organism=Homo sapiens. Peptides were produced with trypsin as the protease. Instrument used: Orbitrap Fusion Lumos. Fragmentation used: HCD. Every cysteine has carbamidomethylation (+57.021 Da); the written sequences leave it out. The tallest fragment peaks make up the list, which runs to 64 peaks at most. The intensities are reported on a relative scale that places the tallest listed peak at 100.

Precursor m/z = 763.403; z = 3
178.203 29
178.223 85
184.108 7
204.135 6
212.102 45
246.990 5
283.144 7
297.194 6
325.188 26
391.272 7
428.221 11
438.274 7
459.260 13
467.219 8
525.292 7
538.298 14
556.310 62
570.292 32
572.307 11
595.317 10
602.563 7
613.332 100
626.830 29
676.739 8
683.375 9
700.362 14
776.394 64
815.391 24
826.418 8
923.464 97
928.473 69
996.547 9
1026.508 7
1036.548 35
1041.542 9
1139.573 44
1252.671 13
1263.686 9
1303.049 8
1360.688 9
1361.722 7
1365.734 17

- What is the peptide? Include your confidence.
  K[+114.0429]SLEGADLPNLLFYGPPGTGK (almost certain)

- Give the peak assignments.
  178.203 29 ?
178.223 85 ?
184.108 7 int PN-CO
204.135 6 y2
212.102 45 int PN
246.990 5 ?
283.144 7 ?
297.194 6 ?
325.188 26 int LPN
391.272 7 ?
428.221 11 ?
438.274 7 int LPNL
459.260 13 y5
467.219 8 ?
525.292 7 ?
538.298 14 y6-H2O
556.310 62 y6
570.292 32 b10^2
572.307 11 b4
595.317 10 y7-H2O
602.563 7 ?
613.332 100 y7
626.830 29 b11^2
676.739 8 ?
683.375 9 b12^2
700.362 14 b6
776.394 64 y8
815.391 24 b7
826.418 8 ?
923.464 97 y9
928.473 69 b8
996.547 9 ?
1026.508 7 ?
1036.548 35 y10
1041.542 9 ?
1139.573 44 b10
1252.671 13 b11
1263.686 9 y12
1303.049 8 ?
1360.688 9 ?
1361.722 7 ?
1365.734 17 b12

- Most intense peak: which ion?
  m/z 613.332 = y7; the last 7 residues (GPPGTGK), charge 1+.

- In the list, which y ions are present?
  y2, y5, y6, y7, y8, y9, y10 and y12.

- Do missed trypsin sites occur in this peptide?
  No missed sites.